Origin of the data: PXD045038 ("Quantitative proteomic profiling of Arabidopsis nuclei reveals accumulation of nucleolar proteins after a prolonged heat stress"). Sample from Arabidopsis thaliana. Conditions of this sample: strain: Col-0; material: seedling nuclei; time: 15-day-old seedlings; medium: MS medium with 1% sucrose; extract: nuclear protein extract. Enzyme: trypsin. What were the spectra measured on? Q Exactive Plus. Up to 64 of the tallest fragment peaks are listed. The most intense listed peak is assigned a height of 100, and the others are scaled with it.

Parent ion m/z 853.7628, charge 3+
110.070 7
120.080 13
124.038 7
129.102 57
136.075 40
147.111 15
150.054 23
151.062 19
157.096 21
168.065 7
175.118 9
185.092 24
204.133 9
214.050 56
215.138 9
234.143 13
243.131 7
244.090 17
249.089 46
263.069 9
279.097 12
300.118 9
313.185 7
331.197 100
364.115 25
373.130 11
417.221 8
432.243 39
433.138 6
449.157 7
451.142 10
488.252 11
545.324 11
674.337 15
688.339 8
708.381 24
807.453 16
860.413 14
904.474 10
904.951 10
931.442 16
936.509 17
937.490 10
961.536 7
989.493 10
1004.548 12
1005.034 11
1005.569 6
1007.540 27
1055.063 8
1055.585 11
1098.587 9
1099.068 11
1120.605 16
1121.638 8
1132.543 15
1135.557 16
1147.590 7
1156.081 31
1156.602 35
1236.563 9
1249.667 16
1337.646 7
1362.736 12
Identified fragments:
147.111 → y1 +K
234.143 → y2 +S
331.197 → y3 +P
432.243 → y4 +T
545.324 → y5 +L
708.381 → y6 +Y
807.453 → y7 +V
936.509 → y8 +E
1007.540 → y9 +A
1120.605 → y10 +L
1249.667 → y11 +E
1362.736 → y12 +L
904.474 → y16++
1004.548 → y18++ +SL
1055.063 → y19++ +T
1098.587 → y20++ +S
1156.081 → y21++ +D
249.089 → b2 +TM[Oxidation]
364.115 → b3 +D
451.142 → b4 +S
129.102 → y1-H2O
313.185 → y3-H2O
157.096 → y3-H2O++
1147.590 → y21-NH3++
185.092 → b2-CH4SO
300.118 → b3-CH4SO
433.138 → b4-H2O
215.138 → LT internal
243.131 → LE internal
263.069 → M[Oxidation]D internal
136.075 → Imm-Y
Likeliest peptide: TM[Oxidation]DSTSLTSEKLELAEVYLTPSK (99%)
Elemental formula: C110H183N25O42S; Theoretical neutral mass: 2558.2673 Da; Precursor error: -0.3 ppm; Share of listed intensity explained: 60%; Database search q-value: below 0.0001; Species: Arabidopsis thaliana